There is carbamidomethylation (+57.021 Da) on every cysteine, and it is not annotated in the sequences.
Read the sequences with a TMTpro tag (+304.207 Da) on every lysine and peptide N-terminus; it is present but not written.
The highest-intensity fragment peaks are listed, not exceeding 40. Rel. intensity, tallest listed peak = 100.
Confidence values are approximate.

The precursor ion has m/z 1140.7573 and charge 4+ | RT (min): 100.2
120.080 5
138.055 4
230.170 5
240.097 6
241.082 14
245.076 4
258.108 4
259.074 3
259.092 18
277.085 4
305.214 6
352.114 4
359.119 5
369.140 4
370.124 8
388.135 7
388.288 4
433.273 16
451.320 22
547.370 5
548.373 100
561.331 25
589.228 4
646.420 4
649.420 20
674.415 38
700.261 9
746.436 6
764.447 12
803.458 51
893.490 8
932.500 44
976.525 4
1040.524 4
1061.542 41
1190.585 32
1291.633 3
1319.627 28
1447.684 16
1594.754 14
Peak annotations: 451.320 y1, 548.373 y2, 649.420 y3, 764.447 y4, 893.490 y5, 1040.524 y6, 433.273 b1, 561.331 b2, 674.415 b3, 803.458 b4, 932.500 b5, 1061.542 b6, 1190.585 b7, 1319.627 b8, 1447.684 b9, 1594.754 b10, 746.436 y4-H2O, 976.525 y6-CH4SO, 646.420 a3, 1291.633 a8, 240.097 EQ-H2O internal, 241.082 EE-H2O internal, 245.076 DE internal, 258.108 EQ internal, 259.074 EM[Oxidation]-H2O internal, 259.092 EE internal, 277.085 EM[Oxidation] internal, 359.119 DEN internal, 370.124 EEE-H2O internal, 388.135 EEE internal, 120.080 imm(F), 305.214 tag ion
Sequences that fit: {"QQLEEEEEQFSGVQMDENVLNANS[Phospho]EEEM[Oxidation]EDTPK": "toss-up", "QQLEEEEEQFS[Phospho]GVQMDENVLNANSEEEM[Oxidation]EDTPK": "toss-up"}
These differ only in where the modification sits.
Source protein: DnaJ homolog subfamily C member 21 (Dnajc21, E9Q8D0)
Protein positions: 347-379
Measured neutral mass: 4559.000 Da

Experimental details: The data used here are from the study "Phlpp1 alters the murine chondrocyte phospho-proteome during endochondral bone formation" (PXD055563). This one is from Mus musculus. Conditions of this sample: material: chondrocytes; extract: phosphopeptide enriched (Fe-NTA); fraction: 02. Cleaved with trypsin. Data were collected on Orbitrap Fusion Lumos.